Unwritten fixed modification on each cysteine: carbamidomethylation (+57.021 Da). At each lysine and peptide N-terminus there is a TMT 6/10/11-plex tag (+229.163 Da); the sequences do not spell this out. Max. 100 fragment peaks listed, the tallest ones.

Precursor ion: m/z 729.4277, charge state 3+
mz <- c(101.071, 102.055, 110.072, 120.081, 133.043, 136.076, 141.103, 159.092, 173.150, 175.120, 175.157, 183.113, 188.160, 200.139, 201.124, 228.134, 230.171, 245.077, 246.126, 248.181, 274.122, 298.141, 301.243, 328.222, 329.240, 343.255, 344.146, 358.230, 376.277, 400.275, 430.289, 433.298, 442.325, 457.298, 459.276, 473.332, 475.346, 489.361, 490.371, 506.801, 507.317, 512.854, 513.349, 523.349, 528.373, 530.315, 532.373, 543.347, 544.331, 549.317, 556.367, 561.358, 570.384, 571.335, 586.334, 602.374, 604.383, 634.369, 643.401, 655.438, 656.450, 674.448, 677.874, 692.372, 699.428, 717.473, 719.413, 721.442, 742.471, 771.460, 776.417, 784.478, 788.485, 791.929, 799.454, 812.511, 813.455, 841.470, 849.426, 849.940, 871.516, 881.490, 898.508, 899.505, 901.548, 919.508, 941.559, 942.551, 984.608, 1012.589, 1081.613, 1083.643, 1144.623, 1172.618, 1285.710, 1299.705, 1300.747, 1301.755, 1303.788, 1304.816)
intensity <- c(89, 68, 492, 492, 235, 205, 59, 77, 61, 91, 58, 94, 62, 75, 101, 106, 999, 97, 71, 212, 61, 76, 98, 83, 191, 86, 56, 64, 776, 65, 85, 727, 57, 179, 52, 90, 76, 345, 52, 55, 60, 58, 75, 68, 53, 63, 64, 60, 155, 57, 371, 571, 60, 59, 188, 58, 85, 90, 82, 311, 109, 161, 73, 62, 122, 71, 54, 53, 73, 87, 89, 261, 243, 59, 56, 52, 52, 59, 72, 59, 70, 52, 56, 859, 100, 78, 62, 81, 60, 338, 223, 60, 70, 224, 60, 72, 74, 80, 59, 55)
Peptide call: VQVVEDICLLNIQGK (0.99)
Elemental formula: C91[13C]8H170N22[15N]2O28S
Theoretical neutral mass: 2185.2546 Da
Share of listed intensity explained: 55%
Cleavages seen: 14 of 14
Measured neutral mass: 2185.261 Da
Peak identities: 376.277 (y1+), 433.298 (y2+), 561.358 (y3+), 674.448 (y4+), 788.485 (y5+), 329.240 (b1+), 457.298 (b2+), 556.367 (b3+), 655.438 (b4+), 784.478 (b5+), 899.505 (b6+), 1012.589 (b7+), 1172.618 (b8+), 1285.710 (b9+), 543.347 (y3-H2O+), 544.331 (y3-NH3+), 771.460 (y5-NH3+), 881.490 (b6-H2O+), 301.243 (a1+), 528.373 (a3+), 871.516 (a6+), 1144.623 (a8+), 200.139 (int. QV-CO), 228.134 (int. QV), 245.077 (int. ED), 246.126 (int. IC-CO), 274.122 (int. IC), 344.146 (int. VED), 101.071 (imm Q), 102.055 (imm E), 133.043 (imm C(cam)), 230.171 (whole tag)

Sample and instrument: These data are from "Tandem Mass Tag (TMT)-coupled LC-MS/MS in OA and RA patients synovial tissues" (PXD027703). The origin of the sample is Homo sapiens. Sample details: run type: fraction series; material: synovial tissue; mixed groups: rheumatoid arthritis pools and osteoarthritis pools; extract: high pH reversed-phase peptide fraction. Proteins were digested with trypsin. Recorded with HCD fragmentation (instrument: Q Exactive).